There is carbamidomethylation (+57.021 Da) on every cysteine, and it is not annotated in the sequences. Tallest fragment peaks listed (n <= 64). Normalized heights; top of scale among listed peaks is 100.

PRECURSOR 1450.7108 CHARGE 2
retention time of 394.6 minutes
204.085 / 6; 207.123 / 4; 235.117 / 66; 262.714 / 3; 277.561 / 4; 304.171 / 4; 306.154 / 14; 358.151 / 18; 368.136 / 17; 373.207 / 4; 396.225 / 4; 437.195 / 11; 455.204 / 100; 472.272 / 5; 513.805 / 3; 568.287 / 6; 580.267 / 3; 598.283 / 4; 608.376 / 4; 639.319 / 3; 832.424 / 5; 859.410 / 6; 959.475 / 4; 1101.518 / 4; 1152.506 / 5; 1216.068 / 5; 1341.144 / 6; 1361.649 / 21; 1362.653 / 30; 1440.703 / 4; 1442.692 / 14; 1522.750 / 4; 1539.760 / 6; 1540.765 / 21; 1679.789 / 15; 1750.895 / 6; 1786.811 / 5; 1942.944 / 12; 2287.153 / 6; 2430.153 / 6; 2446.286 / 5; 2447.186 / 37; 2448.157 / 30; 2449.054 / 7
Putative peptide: TTGIVLDSGDGVSHTVPIYEGYALPHAM
Posterior probability: 90%
PTMs: none
Formula: C129H198N32O42S
Monoisotopic mass: 2899.4062 Da
Precursor mass error: +0.3 ppm
Matched intensity: 45%
Bonds covered: 10 of 27
Peptide ends: one end was not made by the enzyme
Explained peaks: 306.154: internal-PHA; 358.151: y3; 373.207: b4; 437.195: y4-H2O; 455.204: y4; 472.272: b5; 568.287: y5; 639.319: y6; 859.410: y8; 959.475: b10; 1361.649: y12; 1362.653: y12 isotope; 1440.703: b15; 1442.692: y13-H2O; 1539.760: b16

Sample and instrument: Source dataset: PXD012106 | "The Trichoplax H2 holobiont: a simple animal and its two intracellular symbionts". The sample material stems from Trichoplax sp. H2. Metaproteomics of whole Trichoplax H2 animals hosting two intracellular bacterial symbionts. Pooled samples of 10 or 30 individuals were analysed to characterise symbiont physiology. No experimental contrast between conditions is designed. Recorded for this sample: material: whole animals. Proteins were subjected to digestion with trypsin. Precursors were fragmented using HCD; instrument: Q Exactive.